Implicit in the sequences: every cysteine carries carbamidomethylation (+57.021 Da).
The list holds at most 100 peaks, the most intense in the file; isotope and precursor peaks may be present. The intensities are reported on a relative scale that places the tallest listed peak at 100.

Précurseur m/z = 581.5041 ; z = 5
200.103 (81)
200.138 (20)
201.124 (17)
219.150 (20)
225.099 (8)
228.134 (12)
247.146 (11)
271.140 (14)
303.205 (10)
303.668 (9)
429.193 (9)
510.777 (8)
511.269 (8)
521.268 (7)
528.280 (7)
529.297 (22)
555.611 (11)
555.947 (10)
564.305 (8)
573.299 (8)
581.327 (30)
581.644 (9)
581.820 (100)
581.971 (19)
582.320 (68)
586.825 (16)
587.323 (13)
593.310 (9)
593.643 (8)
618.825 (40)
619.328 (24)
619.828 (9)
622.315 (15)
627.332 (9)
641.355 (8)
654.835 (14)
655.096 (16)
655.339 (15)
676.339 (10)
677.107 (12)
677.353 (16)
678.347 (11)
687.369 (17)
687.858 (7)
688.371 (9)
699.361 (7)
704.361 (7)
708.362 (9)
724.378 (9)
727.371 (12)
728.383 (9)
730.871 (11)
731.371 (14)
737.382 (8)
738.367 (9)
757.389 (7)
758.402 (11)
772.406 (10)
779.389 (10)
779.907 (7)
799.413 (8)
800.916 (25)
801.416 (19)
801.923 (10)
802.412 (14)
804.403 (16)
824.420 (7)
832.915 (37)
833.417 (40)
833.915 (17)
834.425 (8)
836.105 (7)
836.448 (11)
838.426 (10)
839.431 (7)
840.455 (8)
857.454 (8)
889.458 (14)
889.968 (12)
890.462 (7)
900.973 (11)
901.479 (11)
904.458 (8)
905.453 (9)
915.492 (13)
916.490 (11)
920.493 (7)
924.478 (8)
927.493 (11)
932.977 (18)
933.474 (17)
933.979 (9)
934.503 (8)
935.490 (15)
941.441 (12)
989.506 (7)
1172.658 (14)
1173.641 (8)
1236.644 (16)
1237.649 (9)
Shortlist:
#1 AQAQGDKLNLSLGFSHPVVHQM(ox)PEGVK	99%
Precursor error: +2.8 ppm; Matched intensity: 48%; Bond coverage: 14 of 26; Residues the ladder does not order: A1-Q2, Q4-N9, G13-F14, P17-V19, P23-E24, G25-K27
What each peak is: {"200.103": "b2+", "833.417": "y15++ isotope", "618.825": "y11++", "832.915": "y15++", "800.916": "y15-CH4SO++", "619.328": "y11++ isotope", "529.297": "y5+", "801.416": "y15-CH4SO++ isotope", "932.977": "y17++", "833.915": "y15++ 2nd isotope", "933.474": "y17++ isotope", "687.369": "y12++", "804.403": "y7+", "586.825": "y11-CH4SO++", "1236.644": "y11+", "622.315": "y17+++", "271.140": "b3+", "731.371": "y13++ isotope", "889.458": "y16++", "587.323": "y11-CH4SO++ isotope", "941.441": "y8+", "889.968": "y16++ isotope", "555.611": "y15+++", "900.973": "y17-CH4SO++", "678.347": "y12-H2O++", "901.479": "y17-CH4SO++ isotope", "730.871": "y13++", "676.339": "y6+", "555.947": "y15+++ isotope", "801.923": "y15-CH4SO++ 2nd isotope", "303.205": "y3+", "429.193": "internal-GFSH", "593.310": "y16+++", "933.979": "y17++ 2nd isotope", "1237.649": "y11+ isotope", "619.828": "y11++ 2nd isotope", "857.454": "y16-CH4SO++", "924.478": "y17-NH3++", "593.643": "y16+++ isotope", "511.269": "b10-H2O++", "757.389": "b15-NH3++", "989.506": "y18++", "890.462": "y16++ 2nd isotope"}

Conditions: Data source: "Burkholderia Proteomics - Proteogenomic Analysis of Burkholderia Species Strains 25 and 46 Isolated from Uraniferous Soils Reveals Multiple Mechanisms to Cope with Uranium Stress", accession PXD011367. Sample source (organism): Burkholderia sp. H5.7(2011). Recorded for this sample: strain: SRS-46; genome: SAMN08567954; material: cells; treatment: uranyl nitrate; dose: 1000 µM uranium; time: 1 day; medium: 4 M medium with 0.04% yeast extract. The protein sample was treated with trypsin for digestion. The mass spectrometer was Q Exactive.